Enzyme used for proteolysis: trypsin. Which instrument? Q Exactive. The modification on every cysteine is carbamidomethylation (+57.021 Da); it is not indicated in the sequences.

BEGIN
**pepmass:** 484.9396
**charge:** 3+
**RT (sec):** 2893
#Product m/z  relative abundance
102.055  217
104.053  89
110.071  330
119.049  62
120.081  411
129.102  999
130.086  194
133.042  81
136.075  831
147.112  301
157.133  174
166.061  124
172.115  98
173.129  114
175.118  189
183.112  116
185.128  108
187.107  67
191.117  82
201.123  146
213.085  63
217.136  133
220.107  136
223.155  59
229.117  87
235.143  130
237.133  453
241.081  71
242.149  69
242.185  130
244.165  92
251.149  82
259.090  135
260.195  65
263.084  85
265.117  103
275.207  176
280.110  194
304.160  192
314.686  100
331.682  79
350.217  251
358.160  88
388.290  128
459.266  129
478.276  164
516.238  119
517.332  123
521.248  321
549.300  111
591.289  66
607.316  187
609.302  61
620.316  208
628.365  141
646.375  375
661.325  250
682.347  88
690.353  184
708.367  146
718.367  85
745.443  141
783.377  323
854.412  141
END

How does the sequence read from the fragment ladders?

Given a precursor m/z of 484.9396 and a charge of 3+, the neutral mass equals 1451.797 Da.

y fragments, read from the C-terminus, starting with one water and one proton (19.018):
y1 147.112: +128.094 = K
y2 275.207: +128.095 = K
y3 388.290: +113.083 = L/I
y4 517.332: +129.042 = E
y5 646.375: +129.043 = E
y6 745.443: +99.068 = V
Whole peptide (MH+) minus the last y ion: 707.36 = unidentified residues

b-ion ladder, read starting at the N-terminus, from a single proton (1.007):
b2 237.133: +236.126 = a gap, perhaps H + V
b3 350.217: +113.084 = L/I
b4 478.276: +128.059 = Q
b5 607.316: +129.040 = E
b6 708.367: +101.051 = T

Reading, N- to C-terminus: <gap 236.126>LQETVEELKK (unresolved stretches are given as masses). L is written for L/I.

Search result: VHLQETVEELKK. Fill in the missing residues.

236.126: VH, 236.127 by calculation
The peptide's calculated mass is 1451.798 Da.

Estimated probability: 99%
Identified fragments:
imm E	102.06
imm H	110.07
y1-H2O+	129.10
y1-NH3+	130.09
y1+	147.11
b2+	237.13
y2+	275.21
b5++	304.16
y5-H2O++	314.69
b3+	350.22
internal VEE	358.16
y3+	388.29
b4+	478.28
y4+	517.33
b5+	607.32
y5-H2O+	628.37
y5+	646.38
b6-H2O+	690.35
b6+	708.37
y6+	745.44